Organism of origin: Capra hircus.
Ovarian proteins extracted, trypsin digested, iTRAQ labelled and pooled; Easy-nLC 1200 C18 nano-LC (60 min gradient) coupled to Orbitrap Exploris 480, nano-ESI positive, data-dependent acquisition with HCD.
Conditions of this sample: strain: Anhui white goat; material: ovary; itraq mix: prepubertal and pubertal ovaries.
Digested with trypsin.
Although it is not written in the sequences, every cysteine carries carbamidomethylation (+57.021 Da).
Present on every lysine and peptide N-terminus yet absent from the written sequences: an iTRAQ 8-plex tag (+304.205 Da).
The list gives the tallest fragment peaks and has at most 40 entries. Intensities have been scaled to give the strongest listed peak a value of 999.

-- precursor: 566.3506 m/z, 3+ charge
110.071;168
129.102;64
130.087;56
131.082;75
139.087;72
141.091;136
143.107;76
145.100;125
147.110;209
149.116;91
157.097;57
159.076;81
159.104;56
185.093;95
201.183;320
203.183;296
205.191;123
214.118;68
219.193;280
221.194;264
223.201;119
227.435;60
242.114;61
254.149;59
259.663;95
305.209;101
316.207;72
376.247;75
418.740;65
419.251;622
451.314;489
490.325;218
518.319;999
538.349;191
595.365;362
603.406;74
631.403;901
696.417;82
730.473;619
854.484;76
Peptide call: NVLVIGTTGSK
Assignment confidence: 99%
Calculated monoisotopic mass: 1696.0344 Da | Precursor mass error: -2.6 ppm | Bonds covered: 9 of 10 | Observed mass: 1696.030 Da
Ions assigned: b2 at 518.319; b3 at 631.403; b1 at 419.251; b4 at 730.473; y1 at 451.314; y3 at 595.365; a2 at 490.325; y2 at 538.349; cleaved tag at 305.209; y4 at 696.417; int(GT) at 159.076; y6 at 854.484; int(GT-CO) at 131.082; a3 at 603.406; y6-H2O++ at 418.740